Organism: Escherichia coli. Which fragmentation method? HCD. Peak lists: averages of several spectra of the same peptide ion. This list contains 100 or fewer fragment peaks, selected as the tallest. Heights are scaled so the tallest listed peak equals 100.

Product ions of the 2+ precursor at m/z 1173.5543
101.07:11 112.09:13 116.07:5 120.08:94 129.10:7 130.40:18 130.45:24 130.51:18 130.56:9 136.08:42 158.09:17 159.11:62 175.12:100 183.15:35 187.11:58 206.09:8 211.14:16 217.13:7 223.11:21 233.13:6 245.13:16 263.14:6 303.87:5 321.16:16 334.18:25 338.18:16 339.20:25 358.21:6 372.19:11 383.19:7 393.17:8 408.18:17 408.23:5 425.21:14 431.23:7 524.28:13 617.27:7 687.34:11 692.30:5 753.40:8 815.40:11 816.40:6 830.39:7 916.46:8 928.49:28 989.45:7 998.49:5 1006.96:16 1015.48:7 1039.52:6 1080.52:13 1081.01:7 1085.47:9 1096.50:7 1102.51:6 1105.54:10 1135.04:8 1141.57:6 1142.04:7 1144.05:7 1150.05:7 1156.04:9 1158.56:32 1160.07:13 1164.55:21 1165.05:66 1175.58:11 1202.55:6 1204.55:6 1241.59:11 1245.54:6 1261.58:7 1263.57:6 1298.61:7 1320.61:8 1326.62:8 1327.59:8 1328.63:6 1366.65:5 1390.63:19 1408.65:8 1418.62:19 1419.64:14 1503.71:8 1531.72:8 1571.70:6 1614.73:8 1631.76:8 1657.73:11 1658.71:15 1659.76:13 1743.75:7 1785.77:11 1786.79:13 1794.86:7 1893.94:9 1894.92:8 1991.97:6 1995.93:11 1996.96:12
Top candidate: SVFPIQSYSGNSELQYVSYR and a sodium ion in place of a proton (+21.982 Da), position not fixed by the fragments, probability 0.99
Source protein: DNA-directed RNA polymerase subunit beta (rpoB, P0A8V2)
Annotation: Imm-Q = 101.07, Imm-R-NH3 = 112.09, Imm-F = 120.08, Imm-Y = 136.08, y1-NH3 = 158.09, a2 = 159.11, y1 = 175.12, int(PI-CO) = 183.15, b2 = 187.11, int(PI) = 211.14, int(FP-CO) = 217.13, int(FP) = 245.13, int(YV) = 263.14, y2-NH3 = 321.16, b3 = 334.18, y2 = 338.18, int(PIQ) = 339.20, int(FPI) = 358.21, int(E(+21.98)LQ) = 393.17, y3-NH3 = 408.18, y3 = 425.21, b4 = 431.23, y4 = 524.28, y5 = 687.34, y6 = 815.40, y6 13C = 816.40, y7 = 928.49, y17²⁺ = 1006.96, p-H2O²⁺ = 1164.55, p-NH3²⁺ = 1165.05, y10-NH3 = 1263.57, a13 = 1390.63, b13 = 1418.62, a15 = 1631.76, b15 = 1659.76, y15-NH3 = 1785.77, y15-NH3 13C = 1786.79